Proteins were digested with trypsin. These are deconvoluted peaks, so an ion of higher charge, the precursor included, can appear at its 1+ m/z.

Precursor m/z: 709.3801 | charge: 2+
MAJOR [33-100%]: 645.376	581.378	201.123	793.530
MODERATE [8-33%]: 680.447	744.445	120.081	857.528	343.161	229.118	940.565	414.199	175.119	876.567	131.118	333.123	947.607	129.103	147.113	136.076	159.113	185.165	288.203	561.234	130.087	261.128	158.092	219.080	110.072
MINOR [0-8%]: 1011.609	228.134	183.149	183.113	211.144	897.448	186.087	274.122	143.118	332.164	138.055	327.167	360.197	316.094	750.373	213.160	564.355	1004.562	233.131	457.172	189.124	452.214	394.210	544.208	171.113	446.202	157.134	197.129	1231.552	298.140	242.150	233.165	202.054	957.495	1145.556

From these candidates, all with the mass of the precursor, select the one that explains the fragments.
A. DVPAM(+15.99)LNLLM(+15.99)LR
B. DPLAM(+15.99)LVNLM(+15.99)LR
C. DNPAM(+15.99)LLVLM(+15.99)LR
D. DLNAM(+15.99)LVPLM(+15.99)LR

D fits best. Counting the matched b and y ions gives 2 for A, 2 for B, 2 for C and 10 for D.

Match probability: 0.99
What each peak is: y1-NH3 at 158.092; y1 at 175.119; a2 at 201.123; b2 at 229.118; y2 at 288.203; int. AM(+15.99)L at 332.164; int. NAM(+15.99) at 333.123; b3 at 343.161; int. M(+15.99)LV at 360.197; b4 at 414.199; b5-NH3 at 544.208; b5 at 561.234; y5-CH4SO at 581.378; y5 at 645.376; y6-CH4SO at 680.447; y6 at 744.445; y7-CH4SO at 793.530; y7 at 857.528; y8-CH4SO at 940.565; y8 at 1004.562